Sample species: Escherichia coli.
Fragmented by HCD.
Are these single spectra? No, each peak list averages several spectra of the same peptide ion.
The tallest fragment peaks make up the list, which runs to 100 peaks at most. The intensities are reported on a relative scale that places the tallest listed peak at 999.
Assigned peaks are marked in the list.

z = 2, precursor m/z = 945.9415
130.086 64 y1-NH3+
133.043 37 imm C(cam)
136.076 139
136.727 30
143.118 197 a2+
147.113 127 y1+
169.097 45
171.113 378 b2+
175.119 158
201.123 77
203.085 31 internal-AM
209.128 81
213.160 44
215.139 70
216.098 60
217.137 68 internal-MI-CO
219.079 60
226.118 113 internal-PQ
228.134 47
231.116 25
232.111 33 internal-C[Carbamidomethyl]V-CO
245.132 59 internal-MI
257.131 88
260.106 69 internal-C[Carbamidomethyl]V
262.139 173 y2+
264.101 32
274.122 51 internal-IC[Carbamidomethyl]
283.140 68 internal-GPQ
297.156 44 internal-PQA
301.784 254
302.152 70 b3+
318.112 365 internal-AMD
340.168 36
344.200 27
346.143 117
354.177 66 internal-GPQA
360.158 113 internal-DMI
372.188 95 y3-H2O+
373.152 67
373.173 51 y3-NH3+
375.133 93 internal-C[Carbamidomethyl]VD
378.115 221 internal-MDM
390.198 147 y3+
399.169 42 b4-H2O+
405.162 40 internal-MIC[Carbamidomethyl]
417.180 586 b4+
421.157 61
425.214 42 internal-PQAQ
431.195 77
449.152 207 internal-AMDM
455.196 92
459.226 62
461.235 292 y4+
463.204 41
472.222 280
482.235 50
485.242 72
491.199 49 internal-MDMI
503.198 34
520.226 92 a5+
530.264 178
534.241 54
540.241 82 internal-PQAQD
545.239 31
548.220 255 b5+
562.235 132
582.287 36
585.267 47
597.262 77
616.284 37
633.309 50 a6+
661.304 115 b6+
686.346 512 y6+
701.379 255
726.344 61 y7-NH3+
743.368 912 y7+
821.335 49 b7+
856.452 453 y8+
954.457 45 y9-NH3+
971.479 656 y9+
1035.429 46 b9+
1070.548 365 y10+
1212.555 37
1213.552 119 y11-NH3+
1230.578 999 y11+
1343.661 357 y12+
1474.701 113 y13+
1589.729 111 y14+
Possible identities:
- VAMDMIC[Carbamidomethyl]VDLGPQAQDK: very strong
Cleavages seen: 14 of 16
Organism: Escherichia coli
Stretches of unproven order: V1-A2, P12-Q13